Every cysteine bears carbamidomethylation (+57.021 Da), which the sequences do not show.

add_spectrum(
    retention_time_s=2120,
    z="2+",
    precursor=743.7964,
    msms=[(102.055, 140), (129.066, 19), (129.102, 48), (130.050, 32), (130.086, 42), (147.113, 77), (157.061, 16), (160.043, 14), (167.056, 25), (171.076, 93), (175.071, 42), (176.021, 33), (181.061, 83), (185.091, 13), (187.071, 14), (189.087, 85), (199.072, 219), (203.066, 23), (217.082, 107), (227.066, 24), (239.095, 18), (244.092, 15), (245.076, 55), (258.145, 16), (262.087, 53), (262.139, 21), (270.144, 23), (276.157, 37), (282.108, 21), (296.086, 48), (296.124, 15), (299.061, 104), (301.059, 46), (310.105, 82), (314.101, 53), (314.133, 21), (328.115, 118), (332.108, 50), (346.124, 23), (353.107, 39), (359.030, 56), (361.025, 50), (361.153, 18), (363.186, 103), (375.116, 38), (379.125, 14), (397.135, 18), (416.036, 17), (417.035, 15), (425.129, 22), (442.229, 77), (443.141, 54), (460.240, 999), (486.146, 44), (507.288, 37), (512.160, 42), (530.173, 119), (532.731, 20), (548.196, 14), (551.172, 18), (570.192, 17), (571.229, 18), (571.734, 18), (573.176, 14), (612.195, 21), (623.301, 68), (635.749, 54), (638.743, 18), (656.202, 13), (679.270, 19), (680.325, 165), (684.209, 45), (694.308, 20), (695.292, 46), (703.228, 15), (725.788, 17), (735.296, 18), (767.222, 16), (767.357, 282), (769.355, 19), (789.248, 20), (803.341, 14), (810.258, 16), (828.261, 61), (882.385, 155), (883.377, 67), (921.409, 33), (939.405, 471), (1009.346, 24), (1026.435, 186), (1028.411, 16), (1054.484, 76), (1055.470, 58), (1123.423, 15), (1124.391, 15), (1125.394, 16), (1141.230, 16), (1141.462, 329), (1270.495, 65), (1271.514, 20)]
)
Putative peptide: ESEN(deam)SGDSGYPSEK
Assignment confidence: 99%
Not ruled out: -
Modifications: deamidation on N4 | Elemental formula: C59H87N15O30 | Mass error: +2.6 ppm | Intensity explained: 70% | Cleavages seen: 13 of 13 | Protein match: Eukaryotic elongation factor 2 kinase (EEF2K, O00418) | Protein's organism: Homo sapiens | Precursor neutral mass: 1485.578 Da | Residues the ladder does not order: none
What each peak is: a1 = 102.055; y1-H2O = 129.102; y1-NH3 = 130.086; y1 = 147.113; int N(deam)S-CO = 175.071; int PS = 185.091; a2 = 189.087; b2-H2O = 199.072; int N(deam)S = 203.066; b2 = 217.082; int EN(deam)-H2O = 227.066; int EN(deam) = 245.076; y2-H2O = 258.145; y2 = 276.157; int PSE-H2O = 296.124; int PSE = 314.133; b3-H2O = 328.115; int SEN(deam) = 332.108; b3 = 346.124; y3 = 363.186; int N(deam)SGD = 375.116; y4-H2O = 442.229; b4-H2O = 443.141; y4 = 460.240; b5-H2O = 530.173; y11(2+) = 571.229; y11(2+)+i = 571.734; y5 = 623.301; y12(2+) = 635.749; y13(2+) = 679.270; y6 = 680.325; y7 = 767.357; b8-H2O = 789.248; y8 = 882.385; y9 = 939.405; b10-H2O = 1009.346; y10 = 1026.435; b11 = 1124.391; b11+i = 1125.394; y11 = 1141.462; y12 = 1270.495

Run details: The sample was obtained from Homo sapiens. Experimental condition: material: prostate tissue, FFPE radical prostatectomy; extract: whole cell protein extract, FASP digest; method: super-SILAC spike-in, SAX fractionation, Q Exactive. Peptides were produced with trypsin as the protease. Fragmentation type: HCD.